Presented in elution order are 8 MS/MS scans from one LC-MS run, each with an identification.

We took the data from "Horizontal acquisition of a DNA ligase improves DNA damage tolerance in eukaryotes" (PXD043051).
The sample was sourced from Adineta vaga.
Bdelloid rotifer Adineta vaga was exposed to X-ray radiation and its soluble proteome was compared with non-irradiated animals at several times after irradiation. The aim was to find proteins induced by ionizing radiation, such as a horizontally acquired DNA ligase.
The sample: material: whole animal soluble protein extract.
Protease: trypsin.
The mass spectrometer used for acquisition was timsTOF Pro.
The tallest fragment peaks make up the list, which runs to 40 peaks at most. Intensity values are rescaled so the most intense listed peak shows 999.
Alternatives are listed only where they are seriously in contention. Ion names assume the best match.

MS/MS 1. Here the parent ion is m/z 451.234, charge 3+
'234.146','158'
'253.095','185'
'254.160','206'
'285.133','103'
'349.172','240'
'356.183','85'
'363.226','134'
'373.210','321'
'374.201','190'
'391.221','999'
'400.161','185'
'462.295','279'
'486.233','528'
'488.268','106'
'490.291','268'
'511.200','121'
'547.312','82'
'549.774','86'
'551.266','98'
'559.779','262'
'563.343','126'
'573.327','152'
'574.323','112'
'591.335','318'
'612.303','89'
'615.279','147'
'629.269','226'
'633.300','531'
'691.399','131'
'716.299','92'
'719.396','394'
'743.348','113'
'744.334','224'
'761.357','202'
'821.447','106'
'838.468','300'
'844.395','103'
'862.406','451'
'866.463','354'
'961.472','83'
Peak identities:
234.15: y2 +SK
349.17: y3 +D
486.23: y4 +H
633.30: y5 +F
761.36: y6 +Q
862.41: y7 +T
961.47: y8 +V
549.77: y9^2 +H
254.16: b2 +RP
391.22: b3 +H
490.29: b4 +V
591.34: b5 +T
719.40: b6 +Q
866.46: b7 +F
559.78: b9^2 +HD
615.28: y5-H2O
743.35: y6-H2O
744.33: y6-NH3
844.40: y7-H2O
373.21: b3-H2O
573.33: b5-H2O
551.27: b9-NH3^2
363.23: a3
462.30: a4
563.34: a5
691.40: a6
838.47: a7
253.10: HD internal
285.13: FH internal
400.16: FHD internal
Interpretation: RPHVTQFHDSK
Confidence: firm, 99%
Elemental formula: C59H90N20O17
Calculated mass: 1350.6793 Da

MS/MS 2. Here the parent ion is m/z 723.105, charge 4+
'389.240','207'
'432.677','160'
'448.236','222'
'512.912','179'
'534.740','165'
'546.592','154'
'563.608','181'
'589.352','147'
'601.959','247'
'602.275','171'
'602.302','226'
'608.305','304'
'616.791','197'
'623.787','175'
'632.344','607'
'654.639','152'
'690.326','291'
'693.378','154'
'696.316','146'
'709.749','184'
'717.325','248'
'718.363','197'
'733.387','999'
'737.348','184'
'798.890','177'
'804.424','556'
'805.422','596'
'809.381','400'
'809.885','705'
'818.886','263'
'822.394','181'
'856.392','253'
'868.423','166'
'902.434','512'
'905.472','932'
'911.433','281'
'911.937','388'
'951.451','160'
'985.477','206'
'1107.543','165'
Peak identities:
389.24: y3 +LEK
632.34: y5 +GW
733.39: y6 +T
804.42: y7 +A
905.47: y8 +T
856.39: b8
911.43: b17^2
809.38: b15-H2O^2
902.43: b17-H2O^2
809.89: b15-H2O^2 13C
911.94: b17^2 13C
Interpretation: GKAEAHFDIHHYAGTVSYTATGWLEK
Confidence: good, 90%
Elemental formula: C132H189N35O39
Calculated mass: 2888.3882 Da

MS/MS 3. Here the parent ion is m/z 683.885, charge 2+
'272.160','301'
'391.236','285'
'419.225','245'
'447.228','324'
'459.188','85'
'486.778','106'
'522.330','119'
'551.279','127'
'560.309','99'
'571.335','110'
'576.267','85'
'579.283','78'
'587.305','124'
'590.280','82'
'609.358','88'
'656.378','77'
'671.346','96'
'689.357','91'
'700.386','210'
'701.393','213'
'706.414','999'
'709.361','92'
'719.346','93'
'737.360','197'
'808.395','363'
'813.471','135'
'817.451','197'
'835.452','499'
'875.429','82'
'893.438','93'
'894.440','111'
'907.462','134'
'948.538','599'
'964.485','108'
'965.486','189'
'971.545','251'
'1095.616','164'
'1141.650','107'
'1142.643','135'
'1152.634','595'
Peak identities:
522.33: y4
609.36: y5 +S
706.41: y6 +P
835.45: y7 +E
948.54: y8 +L
1095.62: y9 +F
1152.63: y10 +G
272.16: b3 +TIG
419.23: b4 +F
817.45: y7-H2O
391.24: a4
560.31: PSYVI internal
Interpretation: TIGFLEPSYVIK
Confidence: firm, 99%
Elemental formula: C66H103N13O18
Calculated mass: 1365.7544 Da

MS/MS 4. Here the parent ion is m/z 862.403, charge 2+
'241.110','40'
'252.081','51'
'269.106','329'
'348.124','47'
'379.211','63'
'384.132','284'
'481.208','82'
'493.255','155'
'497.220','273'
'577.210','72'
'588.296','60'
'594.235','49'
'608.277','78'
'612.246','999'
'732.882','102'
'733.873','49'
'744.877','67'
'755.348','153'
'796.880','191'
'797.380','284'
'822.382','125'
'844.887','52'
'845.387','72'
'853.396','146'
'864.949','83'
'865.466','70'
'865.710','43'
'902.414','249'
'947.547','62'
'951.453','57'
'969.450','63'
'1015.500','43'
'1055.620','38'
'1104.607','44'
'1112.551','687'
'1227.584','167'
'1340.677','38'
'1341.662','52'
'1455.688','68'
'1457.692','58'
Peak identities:
379.21: y3 +GFR
493.26: y4 +N
608.28: y5 +D
755.35: y6 +F
902.41: y7 +F
1015.50: y8 +I
1112.55: y9 +P
1227.58: y10 +D
1340.68: y11 +L
1455.69: y12 +D
796.88: y13^2 +H
269.11: b2 +MH
384.13: b3 +D
497.22: b4 +L
612.25: b5 +D
822.38: b7 +PI
969.45: b8 +F
594.24: b5-H2O
951.45: b8-H2O
241.11: a2
853.40: precursor-H2O^2
481.21: HDLD internal
797.38: y13^2 13C
Interpretation: MHDLDPIFFDNGFR
Confidence: firm, 99%
Elemental formula: C79H110N20O22S
Calculated mass: 1722.7824 Da

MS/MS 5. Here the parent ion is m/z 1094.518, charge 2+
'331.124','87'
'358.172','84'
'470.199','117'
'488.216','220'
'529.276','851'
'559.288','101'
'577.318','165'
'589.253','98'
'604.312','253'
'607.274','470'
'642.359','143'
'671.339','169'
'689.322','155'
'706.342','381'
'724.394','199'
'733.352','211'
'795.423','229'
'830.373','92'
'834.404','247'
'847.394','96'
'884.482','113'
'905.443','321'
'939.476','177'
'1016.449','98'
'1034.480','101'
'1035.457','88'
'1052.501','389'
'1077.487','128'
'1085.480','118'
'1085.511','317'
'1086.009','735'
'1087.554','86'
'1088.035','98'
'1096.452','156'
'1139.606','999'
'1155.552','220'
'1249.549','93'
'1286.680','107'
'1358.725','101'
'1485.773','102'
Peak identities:
577.32: y5
724.39: y6 +F
795.42: y7 +A
939.48: y9 +GS
1155.55: y11 +TD
358.17: b4
604.31: b6 +FV
733.35: b7 +E
847.39: b8 +N
1249.55: b11 +WTD
488.22: b5-NH3
830.37: b8-NH3
1016.45: b9-NH3
1085.51: precursor-H2O^2
1086.01: precursor-NH3^2
331.12: DGSA internal
Interpretation: QGATFVENWTDGSAFTDITK
Confidence: good, 90%
Elemental formula: C97H142N24O34
Calculated mass: 2187.0120 Da

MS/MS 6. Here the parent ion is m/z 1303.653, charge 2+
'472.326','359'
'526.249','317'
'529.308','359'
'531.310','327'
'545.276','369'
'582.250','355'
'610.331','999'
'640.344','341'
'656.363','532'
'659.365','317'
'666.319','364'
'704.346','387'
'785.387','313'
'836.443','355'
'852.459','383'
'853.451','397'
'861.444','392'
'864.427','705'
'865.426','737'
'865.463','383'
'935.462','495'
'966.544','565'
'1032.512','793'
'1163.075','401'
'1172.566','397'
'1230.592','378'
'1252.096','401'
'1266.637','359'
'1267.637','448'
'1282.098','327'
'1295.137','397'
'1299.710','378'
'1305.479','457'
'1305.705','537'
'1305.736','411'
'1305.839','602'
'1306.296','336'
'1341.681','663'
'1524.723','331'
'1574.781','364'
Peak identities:
666.32: y5
864.43: y7 +PT
935.46: y8 +A
1032.51: y9 +P
1266.64: y11 +AY
610.33: b6
852.46: b8 +LE
1574.78: b14
1230.59: b22^2
1295.14: precursor-NH3^2
865.43: y7 13C
1267.64: y11 13C
Interpretation: AGRPLDLEIPYDAYPAPTMTWTK
Confidence: good, 90%
Elemental formula: C120H180N28O35S
Calculated mass: 2605.2887 Da

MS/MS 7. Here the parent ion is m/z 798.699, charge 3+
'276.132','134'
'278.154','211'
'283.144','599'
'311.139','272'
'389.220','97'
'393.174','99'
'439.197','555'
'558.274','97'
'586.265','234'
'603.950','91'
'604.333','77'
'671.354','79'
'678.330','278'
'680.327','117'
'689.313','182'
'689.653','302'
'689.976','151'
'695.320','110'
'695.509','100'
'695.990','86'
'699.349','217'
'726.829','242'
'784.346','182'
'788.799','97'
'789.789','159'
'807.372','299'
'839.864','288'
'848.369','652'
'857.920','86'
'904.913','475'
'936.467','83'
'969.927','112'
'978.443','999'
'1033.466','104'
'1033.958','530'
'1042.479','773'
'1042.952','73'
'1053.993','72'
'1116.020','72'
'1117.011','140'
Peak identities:
278.15: y2 +MK
678.33: y5 +WVD
807.37: y6 +E
726.83: y11^2
784.35: y12^2 +D
848.37: y13^2 +Q
904.91: y14^2 +I
978.44: y15^2 +F
1042.48: y16^2 +Q
695.32: y16^3
1116.02: y17^2 +F
311.14: b2 +YF
439.20: b3 +Q
586.27: b4 +F
699.35: b5 +I
839.86: y13-NH3^2
969.93: y15-NH3^2
1033.47: y16-H2O^2
1033.96: y16-NH3^2
283.14: a2
558.27: a4
671.35: a5
276.13: FQ internal
389.22: QFI internal
Interpretation: YFQFIQDC(cam)EDLKEWVDMK
Confidence: firm, 99%
Elemental formula: C109H156N24O33S2
Calculated mass: 2393.0708 Da

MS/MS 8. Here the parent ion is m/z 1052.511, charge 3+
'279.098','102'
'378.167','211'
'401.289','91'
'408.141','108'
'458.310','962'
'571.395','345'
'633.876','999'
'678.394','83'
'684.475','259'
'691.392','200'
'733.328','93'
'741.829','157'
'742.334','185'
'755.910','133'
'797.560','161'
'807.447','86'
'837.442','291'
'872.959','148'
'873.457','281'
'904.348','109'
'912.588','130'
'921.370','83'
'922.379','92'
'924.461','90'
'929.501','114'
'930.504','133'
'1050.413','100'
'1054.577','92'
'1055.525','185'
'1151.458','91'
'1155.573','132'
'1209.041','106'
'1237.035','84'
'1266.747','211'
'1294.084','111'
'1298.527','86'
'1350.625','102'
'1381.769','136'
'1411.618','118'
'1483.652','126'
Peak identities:
401.29: y3 +LLR
458.31: y4 +G
571.40: y5 +I
684.48: y6 +L
797.56: y7 +I
912.59: y8 +D
1266.75: y11 +PEQ
633.88: y11^2
1381.77: y12 +D
691.39: y12^2
755.91: y13^2 +E
837.44: y14^2 +Y
872.96: y15^2 +A
929.50: y16^2 +L
279.10: b2 +DY
378.17: b3 +V
921.37: b8
1050.41: b9 +E
1151.46: b10 +T
1298.53: b11 +F
1411.62: b12 +L
904.35: b8-NH3
408.14: YED internal
873.46: y15^2 13C
922.38: b8 13C
Interpretation: DYVANDGWETFLAYEDPEQDILIGLLR
Confidence: firm, 99%
Elemental formula: C144H211N33O47
Calculated mass: 3154.5135 Da